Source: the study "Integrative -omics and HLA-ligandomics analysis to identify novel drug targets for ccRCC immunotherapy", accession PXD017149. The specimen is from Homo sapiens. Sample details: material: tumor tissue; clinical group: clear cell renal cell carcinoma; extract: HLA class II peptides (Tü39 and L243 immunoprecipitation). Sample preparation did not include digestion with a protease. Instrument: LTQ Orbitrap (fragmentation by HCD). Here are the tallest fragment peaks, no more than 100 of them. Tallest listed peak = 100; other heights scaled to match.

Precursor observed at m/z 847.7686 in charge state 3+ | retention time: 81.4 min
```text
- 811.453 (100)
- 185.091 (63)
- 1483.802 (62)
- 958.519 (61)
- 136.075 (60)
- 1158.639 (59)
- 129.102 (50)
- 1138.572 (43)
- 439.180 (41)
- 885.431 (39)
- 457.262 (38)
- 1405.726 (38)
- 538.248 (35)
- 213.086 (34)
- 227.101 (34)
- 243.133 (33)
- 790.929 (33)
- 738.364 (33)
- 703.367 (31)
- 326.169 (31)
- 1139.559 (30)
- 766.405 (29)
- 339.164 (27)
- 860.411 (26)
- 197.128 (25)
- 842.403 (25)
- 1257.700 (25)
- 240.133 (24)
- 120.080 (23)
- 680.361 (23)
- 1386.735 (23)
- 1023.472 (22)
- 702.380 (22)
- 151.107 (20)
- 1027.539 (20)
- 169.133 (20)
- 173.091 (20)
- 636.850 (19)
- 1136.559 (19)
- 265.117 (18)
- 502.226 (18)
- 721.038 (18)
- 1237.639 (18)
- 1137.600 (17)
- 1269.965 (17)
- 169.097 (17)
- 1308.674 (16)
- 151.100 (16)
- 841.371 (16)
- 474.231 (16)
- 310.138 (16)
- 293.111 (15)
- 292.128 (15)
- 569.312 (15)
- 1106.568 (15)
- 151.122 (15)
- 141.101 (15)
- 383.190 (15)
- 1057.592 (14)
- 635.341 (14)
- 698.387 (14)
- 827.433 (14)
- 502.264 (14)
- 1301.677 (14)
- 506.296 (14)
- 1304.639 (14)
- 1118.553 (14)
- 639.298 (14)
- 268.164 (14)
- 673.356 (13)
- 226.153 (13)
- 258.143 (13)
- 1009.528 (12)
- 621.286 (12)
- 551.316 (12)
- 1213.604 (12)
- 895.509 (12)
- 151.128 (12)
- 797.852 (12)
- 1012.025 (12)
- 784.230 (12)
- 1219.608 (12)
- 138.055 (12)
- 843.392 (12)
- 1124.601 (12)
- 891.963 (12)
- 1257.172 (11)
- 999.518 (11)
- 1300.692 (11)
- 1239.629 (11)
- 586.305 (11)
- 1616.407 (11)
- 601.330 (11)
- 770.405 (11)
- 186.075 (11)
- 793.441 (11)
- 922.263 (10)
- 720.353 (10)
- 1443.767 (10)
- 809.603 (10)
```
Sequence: [Gln->pyro-Glu]-QNLYEKTYLPAVDEKLRDLYS (98%)
PTMs: cyclisation to pyroglutamate on the N-terminus; Calculated monoisotopic mass: 2540.2799 Da; Bonds covered: 10 of 20; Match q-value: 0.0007
Ion assignments: 136.075 Y immonium | 268.164 internal PAV | 339.164 b_3 | 383.190 internal PAVD | 474.231 a_4 | 502.226 b_4 | 506.296 internal KTYL | 703.367 y_12^2 | 766.405 y_6 | 842.403 b_7-H2O | 843.392 b_7-NH3 | 860.411 b_7 | 891.963 y_15^2 | 1012.025 y_17-NH3^2 | 1023.472 b_8 | 1118.553 b_9-H2O | 1136.559 b_9 | 1138.572 y_9 | 1237.639 y_10 | 1304.639 b_11 | 1308.674 y_11 | 1405.726 y_12
Likely interfering peptide: DPPEVTVFPKEPVEL (2+), giving 213.086 b_2 | 310.138 b_3 | 439.180 b_4 | 457.262 y_4 | 538.248 b_5 | 586.305 y_5 | 639.298 b_6 | 738.364 b_7 | 811.453 y_7 | 885.431 b_8 | 958.519 y_8 | 1057.592 y_9 | 1158.639 y_10 | 1257.700 y_11 | 1483.802 y_13